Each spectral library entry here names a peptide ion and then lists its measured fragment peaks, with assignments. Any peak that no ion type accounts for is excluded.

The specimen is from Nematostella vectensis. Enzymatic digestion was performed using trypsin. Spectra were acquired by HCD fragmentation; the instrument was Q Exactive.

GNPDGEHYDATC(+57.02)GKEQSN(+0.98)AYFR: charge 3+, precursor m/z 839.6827
    175.119 16 <y_1>
    186.124 13 <int. GK>
    213.087 21 <int. PD>
    270.109 8 <int. PDG>
    273.134 3 <int. HY-CO>
    301.128 3 <int. HY>
    322.186 7 <y_2>
    324.129 6 <int. GEH>
    399.149 11 <int. PDGE>
    424.144 6 <b_5-NH3>
    485.248 8 <y_3>
    536.209 12 <int. PDGEH>
    553.187 3 <b_6-NH3>
    556.286 47 <y_4>
    572.273 11 <y_9^2>
    600.786 8 <y_10^2>
    671.314 13 <y_5>
    680.802 9 <y_11^2>
    699.272 8 <int. PDGEHY>
    758.347 36 <y_6>
    766.843 15 <y_13^2>
    782.662 100 <y_20^3>
    816.328 8 <b_15^2>
    824.352 18 <y_14^2>
    833.671 3 <parent-H2O^3>
    834.009 19 <parent-NH3^3>
    869.379 8 <y_7-NH3>
    886.406 45 <y_7>
    905.890 21 <y_15^2>
    974.417 28 <y_16^2>
    997.436 8 <y_8-H2O>
    1015.446 53 <y_8>
    1067.447 23 <y_18^2>
    1116.452 4 <y_19-NH3^2>
    1124.965 13 <y_19^2>
    1143.534 9 <y_9>
    1164.974 3 <y_20-NH3^2>
    1165.469 6 <y_20-NH3^2 13C>
    1173.490 29 <y_20^2>
    1200.575 16 <y_10>
    1360.583 7 <y_11>
    1374.499 3 <b_13>
    1532.687 7 <y_13>
    1647.708 3 <y_14>
Probability correct: 99%

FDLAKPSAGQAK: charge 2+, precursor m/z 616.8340
    86.097 40 <Imm-L/I>
    101.072 2 <Imm-Q>
    120.081 23 <Imm-F>
    129.102 66 <y_1-H2O>
    130.087 7 <y_1-NH3>
    147.113 13 <y_1>
    185.129 1 <int. LA>
    200.139 23 <y_2-H2O>
    201.123 2 <y_2-NH3>
    218.150 10 <y_2>
    229.118 2 <int. DL>
    235.107 7 <a_2>
    263.102 30 <b_2>
    300.156 6 <int. DLA>
    329.681 2 <y_7^2>
    346.208 1 <y_3>
    348.192 4 <a_3>
    376.186 35 <b_3>
    393.726 9 <y_8^2>
    403.230 4 <y_4>
    419.229 3 <a_4>
    429.247 1 <y_9^2>
    429.750 1 <y_9^2 13C>
    441.206 6 <int. PSAGQ>
    447.224 12 <b_4>
    474.264 4 <y_5>
    485.790 18 <y_10^2>
    508.260 1 <b_10^2>
    512.246 4 <int. PSAGQA>
    543.301 8 <y_11^2>
    561.300 2 <y_6>
    575.316 1 <b_5>
    608.327 4 <parent-NH3^2>
    640.339 7 <y_7-H2O>
    641.332 2 <y_7-NH3>
    658.351 100 <y_7>
    786.444 20 <y_8>
    857.485 15 <y_9>
    970.570 4 <y_10>
    1086.568 2 <b_11>
Probability correct: 99%

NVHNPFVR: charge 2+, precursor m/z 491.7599
    70.066 8 <Imm-P>
    72.081 35 <Imm-V>
    87.056 6 <a_1>
    110.072 100 <Imm-H>
    120.081 8 <Imm-F>
    158.092 4 <y_1-NH3>
    175.119 28 <y_1>
    186.124 86 <a_2>
    197.092 3 <b_2-NH3>
    214.118 8 <b_2>
    224.114 6 <int. HN-CO>
    237.135 11 <int. VH>
    245.128 3 <int. PF>
    252.109 45 <int. HN>
    257.161 5 <y_2-NH3>
    274.188 3 <y_2>
    333.167 24 <b_3-H2O>
    334.153 6 <b_3-NH3>
    351.178 20 <b_3>
    376.697 4 <y_6-NH3^2>
    385.209 84 <y_6^2>
    434.743 5 <y_7^2>
    448.194 3 <b_4-NH3>
    465.219 7 <b_4>
    483.251 11 <parent-NH3^2>
    501.283 6 <y_4-NH3>
    518.309 88 <y_4>
    615.326 7 <y_5-NH3>
    632.351 60 <y_5>
    769.410 43 <y_6>
Probability correct: 90%

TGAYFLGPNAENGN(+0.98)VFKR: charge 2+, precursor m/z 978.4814
    136.076 19 <Imm-Y>
    159.077 7 <b_2>
    175.119 18 <y_1>
    230.113 29 <b_3>
    283.145 4 <int. YF-CO>
    292.130 5 <int. GAY>
    303.215 4 <y_2>
    311.138 7 <int. YF>
    365.183 13 <a_4>
    375.166 5 <b_4-H2O>
    393.177 15 <b_4>
    439.198 5 <int. GAYF>
    450.284 10 <y_3>
    490.267 5 <int. N(+0.98)VFK>
    512.252 15 <a_5>
    522.236 11 <b_5-H2O>
    540.244 19 <b_5>
    549.352 19 <y_4>
    623.812 10 <y_11^2>
    635.318 12 <b_6-H2O>
    652.324 17 <y_12^2>
    692.338 10 <b_7-H2O>
    708.866 13 <y_13^2>
    721.401 5 <y_6>
    782.399 11 <y_14^2>
    835.440 12 <y_7>
    863.931 7 <y_15^2>
    964.484 10 <y_8>
    969.475 6 <parent-H2O^2>
    969.969 13 <parent-NH3^2>
    1035.526 8 <y_9>
    1149.568 5 <y_10>
    1246.616 48 <y_11>
    1286.623 11 <y_12-NH3>
    1303.638 100 <y_12>
    1416.724 34 <y_13>
    1563.784 13 <y_14>
Probability correct: 95%

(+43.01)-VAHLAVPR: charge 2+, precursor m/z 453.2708
    70.066 17 <Imm-P>
    72.081 21 <Imm-V>
    86.097 100 <Imm-L/I>
    110.072 40 <Imm-H>
    115.087 9 <a_1>
    143.082 11 <b_1>
    143.118 4 <int. AV-CO>
    171.113 2 <int. AV>
    175.119 6 <y_1>
    181.108 4 <int. AH-CO>
    209.104 10 <int. AH>
    223.155 4 <int. HL-CO>
    251.150 6 <int. HL>
    255.145 7 <y_2-NH3>
    272.172 7 <y_2>
    322.188 3 <int. AHL>
    323.184 4 <a_3>
    346.714 32 <y_6^2>
    351.177 9 <b_3>
    371.239 3 <y_3>
    382.232 11 <y_7^2>
    421.257 2 <int. HLAV>
    442.277 27 <y_4>
    444.755 3 <parent-NH3^2>
    464.261 2 <b_4>
    555.362 25 <y_5>
    692.419 4 <y_6>
    763.458 2 <y_7>
Probability correct: 85%

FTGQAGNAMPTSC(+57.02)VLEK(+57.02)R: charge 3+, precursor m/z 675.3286
    172.072 7 <int. GN>
    175.119 13 <y_1>
    186.088 15 <int. GQ>
    221.128 37 <a_2>
    231.113 7 <b_2-H2O>
    243.109 23 <int. AGN>
    249.123 23 <b_2>
    287.133 8 <int. TGQ>
    314.145 12 <int. GQAG>
    360.235 15 <y_2>
    474.750 5 <y_7^2>
    489.278 9 <y_3>
    564.794 5 <y_9-H2O^2>
    573.800 56 <y_9^2>
    602.360 18 <y_4>
    639.318 14 <y_10^2>
    701.429 11 <y_5>
    730.322 6 <b_8-NH3>
    747.344 6 <b_8>
    760.372 13 <y_13^2>
    787.369 4 <y_14-NH3^2>
    795.891 11 <y_14^2>
    851.403 5 <y_15-NH3^2>
    888.426 10 <y_16^2>
    948.492 19 <y_7>
    1049.540 10 <y_8>
    1128.585 5 <y_9-H2O>
    1129.570 4 <y_9-NH3>
    1146.593 100 <y_9>
    1277.640 12 <y_10>
Probability correct: 90%